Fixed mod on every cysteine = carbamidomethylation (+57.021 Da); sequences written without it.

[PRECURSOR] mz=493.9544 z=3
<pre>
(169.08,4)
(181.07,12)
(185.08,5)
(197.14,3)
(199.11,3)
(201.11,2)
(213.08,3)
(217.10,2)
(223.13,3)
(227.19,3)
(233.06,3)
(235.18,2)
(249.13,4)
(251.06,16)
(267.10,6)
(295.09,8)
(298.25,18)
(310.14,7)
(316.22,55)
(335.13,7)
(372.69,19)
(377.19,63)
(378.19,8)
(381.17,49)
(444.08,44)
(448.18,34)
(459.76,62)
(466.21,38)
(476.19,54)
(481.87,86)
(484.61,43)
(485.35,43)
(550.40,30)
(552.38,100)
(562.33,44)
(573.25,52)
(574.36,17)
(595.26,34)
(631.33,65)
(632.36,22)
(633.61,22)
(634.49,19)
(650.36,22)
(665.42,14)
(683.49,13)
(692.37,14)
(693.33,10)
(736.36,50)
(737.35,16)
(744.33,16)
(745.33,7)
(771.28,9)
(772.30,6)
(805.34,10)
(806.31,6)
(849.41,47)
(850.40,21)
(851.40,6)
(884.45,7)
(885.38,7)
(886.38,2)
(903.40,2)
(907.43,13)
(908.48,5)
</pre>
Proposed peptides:
#1 R(+6.02)VDPVYIHLAER(+6.02) (99%)
Modified residues: a heavy SILAC label on R1 and a heavy SILAC label on R12; Precursor error: +1.2 ppm; Cleavages seen: 7 of 11; Protein: Acetyl-CoA carboxylase 1 (ACACA, Q13085); Protein positions: 2139-2150; Neutral mass: 1478.841 Da
Matched peaks:
181.07	y(1)
310.14	y(2)
381.17	y(3)
631.33	y(5)
316.22	y(5)++
744.33	y(6)
372.69	y(6)++
907.43	y(7)
552.38	y(9)++
377.19	b(3)
573.25	b(5)
736.36	b(6)
849.41	b(7)
550.40	b(9)++
650.36	b(11)++ or y(11)-H2O++
378.19	b(3) isotope
574.36	b(5) isotope
632.36	y(5) isotope
737.35	b(6) isotope
745.33	y(6) isotope
850.40	b(7) isotope
908.48	y(7) isotope

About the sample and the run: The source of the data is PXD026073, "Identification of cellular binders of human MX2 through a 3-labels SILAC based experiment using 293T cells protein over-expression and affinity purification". Organism: Homo sapiens. Sample conditions: strain: 293T; material: cell lysate; extract: streptavidin affinity purification. The protease here was trypsin. Instrument used: LTQ Orbitrap Velos. Fragments were measured at unit resolution, so match them within 0.5 m/z.